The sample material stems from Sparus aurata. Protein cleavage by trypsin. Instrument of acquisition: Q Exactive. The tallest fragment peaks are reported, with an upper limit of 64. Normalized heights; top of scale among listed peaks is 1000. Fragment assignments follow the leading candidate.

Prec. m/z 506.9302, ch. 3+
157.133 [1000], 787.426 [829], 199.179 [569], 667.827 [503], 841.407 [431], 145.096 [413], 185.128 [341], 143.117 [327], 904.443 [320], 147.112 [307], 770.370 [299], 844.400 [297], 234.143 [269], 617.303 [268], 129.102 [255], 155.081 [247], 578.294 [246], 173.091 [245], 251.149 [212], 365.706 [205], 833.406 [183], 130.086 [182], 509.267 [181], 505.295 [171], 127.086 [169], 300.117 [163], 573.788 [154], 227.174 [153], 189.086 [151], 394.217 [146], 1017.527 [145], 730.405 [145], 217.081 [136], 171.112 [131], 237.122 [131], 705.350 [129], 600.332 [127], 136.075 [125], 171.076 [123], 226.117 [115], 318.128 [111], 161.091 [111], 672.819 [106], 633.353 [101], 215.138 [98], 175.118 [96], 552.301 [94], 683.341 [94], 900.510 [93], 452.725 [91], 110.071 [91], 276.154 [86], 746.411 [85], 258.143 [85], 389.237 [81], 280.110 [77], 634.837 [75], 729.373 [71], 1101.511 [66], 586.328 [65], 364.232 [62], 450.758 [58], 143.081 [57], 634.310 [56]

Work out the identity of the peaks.
147.112	y1
234.143	y2
634.310	y5
705.350	y6
833.406	y7
904.443	y8
452.725	y8 2+
1017.527	y9
509.267	y9 2+
573.788	y10 2+
617.303	y11 2+
667.827	y12 2+
185.128	b2
129.102	y1-H2O
130.086	y1-NH3
173.091	y3-H2O 2+
157.133	a2
300.117	internal TSE-H2O
318.128	internal TSE

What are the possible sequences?
ALTSELAQARDESK (99%)
Probably mixed in: LLGPQGSTIK [z=2] - b2 227.174, y5 505.295, y6 633.353, y7 730.405, y8 787.426, y9 900.510